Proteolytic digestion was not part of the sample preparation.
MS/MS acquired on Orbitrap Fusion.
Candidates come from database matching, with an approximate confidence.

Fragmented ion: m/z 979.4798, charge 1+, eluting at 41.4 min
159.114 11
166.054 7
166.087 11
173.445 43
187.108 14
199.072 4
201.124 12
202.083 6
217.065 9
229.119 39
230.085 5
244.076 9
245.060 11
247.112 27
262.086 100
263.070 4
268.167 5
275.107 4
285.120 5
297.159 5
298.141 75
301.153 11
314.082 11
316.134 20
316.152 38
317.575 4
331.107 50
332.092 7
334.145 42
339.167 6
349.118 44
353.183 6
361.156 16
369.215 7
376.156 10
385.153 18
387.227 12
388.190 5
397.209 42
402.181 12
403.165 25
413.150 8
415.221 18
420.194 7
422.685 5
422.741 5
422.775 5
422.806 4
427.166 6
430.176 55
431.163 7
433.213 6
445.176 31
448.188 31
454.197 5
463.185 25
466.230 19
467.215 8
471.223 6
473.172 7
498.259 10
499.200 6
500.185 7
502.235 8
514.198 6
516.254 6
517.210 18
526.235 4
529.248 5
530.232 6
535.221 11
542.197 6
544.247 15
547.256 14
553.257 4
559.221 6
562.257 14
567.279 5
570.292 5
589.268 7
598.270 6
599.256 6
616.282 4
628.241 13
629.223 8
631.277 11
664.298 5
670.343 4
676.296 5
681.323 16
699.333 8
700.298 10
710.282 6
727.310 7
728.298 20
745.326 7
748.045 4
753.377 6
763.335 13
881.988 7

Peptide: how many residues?
9 residues long.

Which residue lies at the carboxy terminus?
V = valine.

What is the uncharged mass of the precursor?
The calculation (m/z − 1.00728) × 1 returns 978.473 Da.

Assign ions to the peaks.
b2 +VE = 229.12, b3 +S = 316.15, b4 +V = 415.22, b5 +M[Oxidation] = 562.26, b6 +N = 676.30, b7 +S = 763.34, y5-H2O = 547.26, b4-H2O = 397.21, b5-CH4SO = 498.26, b5-H2O = 544.25, b7-CH4SO = 699.33, b7-H2O = 745.33, a2 = 201.12, a4 = 387.23

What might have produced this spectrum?
VESVM[Oxidation]NSVV
How sure: 0.99

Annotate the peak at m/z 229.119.
m/z 229.119: b2, the first 2 residues (VE), charge 1+.